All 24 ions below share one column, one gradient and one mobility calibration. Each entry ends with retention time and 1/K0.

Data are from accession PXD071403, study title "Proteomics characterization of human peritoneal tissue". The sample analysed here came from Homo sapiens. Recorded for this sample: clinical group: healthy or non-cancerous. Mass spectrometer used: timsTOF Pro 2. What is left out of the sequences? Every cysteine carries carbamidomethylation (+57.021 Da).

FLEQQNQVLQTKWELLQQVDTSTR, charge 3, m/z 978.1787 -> 1/K0 1.036, RT 66.7 min
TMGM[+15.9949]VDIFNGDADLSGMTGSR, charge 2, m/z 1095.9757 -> 1/K0 1.235, RT 66.3 min
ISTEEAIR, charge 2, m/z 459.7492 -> 1/K0 0.815, RT 13.5 min
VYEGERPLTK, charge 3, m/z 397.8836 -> 1/K0 0.763, RT 9.1 min
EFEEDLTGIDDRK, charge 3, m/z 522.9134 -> 1/K0 0.828, RT 35.5 min
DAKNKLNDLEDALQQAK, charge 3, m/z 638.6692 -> 1/K0 0.874, RT 48.8 min
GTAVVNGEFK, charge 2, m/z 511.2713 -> 1/K0 0.844, RT 17.9 min
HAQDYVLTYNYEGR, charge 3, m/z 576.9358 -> 1/K0 0.870, RT 34.3 min
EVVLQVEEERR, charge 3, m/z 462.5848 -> 1/K0 0.795, RT 21.7 min
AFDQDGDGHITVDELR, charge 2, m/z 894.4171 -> 1/K0 1.089, RT 38.0 min
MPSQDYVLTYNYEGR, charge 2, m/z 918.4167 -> 1/K0 1.095, RT 50.0 min
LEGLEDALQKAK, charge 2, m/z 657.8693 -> 1/K0 0.961, RT 37.2 min
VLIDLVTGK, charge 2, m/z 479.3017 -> 1/K0 0.801, RT 53.5 min
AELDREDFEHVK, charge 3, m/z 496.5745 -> 1/K0 0.772, RT 20.5 min
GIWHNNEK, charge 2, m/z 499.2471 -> 1/K0 0.858, RT 6.3 min
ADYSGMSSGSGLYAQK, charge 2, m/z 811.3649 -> 1/K0 1.057, RT 28.8 min
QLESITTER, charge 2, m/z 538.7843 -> 1/K0 0.890, RT 18.0 min
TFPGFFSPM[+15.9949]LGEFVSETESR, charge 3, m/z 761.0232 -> 1/K0 0.912, RT 80.0 min
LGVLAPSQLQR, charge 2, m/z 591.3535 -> 1/K0 0.927, RT 36.4 min
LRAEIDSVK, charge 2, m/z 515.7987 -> 1/K0 0.900, RT 12.6 min
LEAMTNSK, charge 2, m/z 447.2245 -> 1/K0 0.796, RT 6.0 min
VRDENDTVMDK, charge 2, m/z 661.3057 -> 1/K0 0.935, RT 6.2 min
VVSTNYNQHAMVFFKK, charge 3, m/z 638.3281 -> 1/K0 0.896, RT 32.7 min
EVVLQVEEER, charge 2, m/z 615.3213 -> 1/K0 0.910, RT 30.1 min